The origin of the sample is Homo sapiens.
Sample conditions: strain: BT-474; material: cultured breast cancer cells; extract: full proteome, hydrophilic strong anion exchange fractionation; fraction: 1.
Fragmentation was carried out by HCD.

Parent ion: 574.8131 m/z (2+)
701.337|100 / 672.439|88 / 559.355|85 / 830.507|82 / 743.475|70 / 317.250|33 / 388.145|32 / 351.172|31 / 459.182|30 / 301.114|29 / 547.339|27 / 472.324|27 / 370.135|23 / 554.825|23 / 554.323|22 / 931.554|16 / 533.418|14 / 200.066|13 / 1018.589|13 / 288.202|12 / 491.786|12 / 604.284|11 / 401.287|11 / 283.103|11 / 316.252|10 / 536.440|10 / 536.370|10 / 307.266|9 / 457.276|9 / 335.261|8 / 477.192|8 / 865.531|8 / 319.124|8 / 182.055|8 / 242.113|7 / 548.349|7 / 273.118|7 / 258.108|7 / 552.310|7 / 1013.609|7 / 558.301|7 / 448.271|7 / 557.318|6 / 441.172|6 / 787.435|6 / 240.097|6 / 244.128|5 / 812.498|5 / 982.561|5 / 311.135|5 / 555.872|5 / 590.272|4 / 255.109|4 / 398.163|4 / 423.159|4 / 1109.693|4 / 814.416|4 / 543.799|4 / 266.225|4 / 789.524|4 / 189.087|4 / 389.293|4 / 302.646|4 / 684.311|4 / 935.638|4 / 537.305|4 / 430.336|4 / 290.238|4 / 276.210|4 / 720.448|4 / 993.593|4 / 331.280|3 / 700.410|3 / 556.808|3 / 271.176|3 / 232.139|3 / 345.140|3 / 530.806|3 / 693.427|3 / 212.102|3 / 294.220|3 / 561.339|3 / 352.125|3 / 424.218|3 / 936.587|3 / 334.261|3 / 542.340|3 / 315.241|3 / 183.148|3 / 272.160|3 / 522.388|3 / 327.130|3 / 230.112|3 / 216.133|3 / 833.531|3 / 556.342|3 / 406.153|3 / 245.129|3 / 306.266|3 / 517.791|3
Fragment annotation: y2 +LR = 288.202; y3 +I = 401.287; y4 +A = 472.324; y5 +S = 559.355; y6 +L = 672.439; y7 +A = 743.475; y8 +S = 830.507; y9 +T = 931.554; y10 +S = 1018.589; b3 +[+43.0058]-SST = 319.124; b4 +S = 406.153; b5 +A = 477.192; b6 +L = 590.272; y2-NH3 = 271.176; y8-H2O = 812.498; y9-H2O++ = 457.276; b2-H2O = 200.066; b3-H2O = 301.114; b4-H2O = 388.145; b5-H2O = 459.182; ST internal = 189.087; SAL internal = 272.160
Putative peptide: [+43.0058]-SSTSALSAILR, 99%
PTMs: carbamylation on the N-terminus | Backbone bonds with an ion: 9 of 10 | From protein: E3 ubiquitin-protein ligase HUWE1 (HUWE1, Q7Z6Z7) | Order taken from the database: L10-R11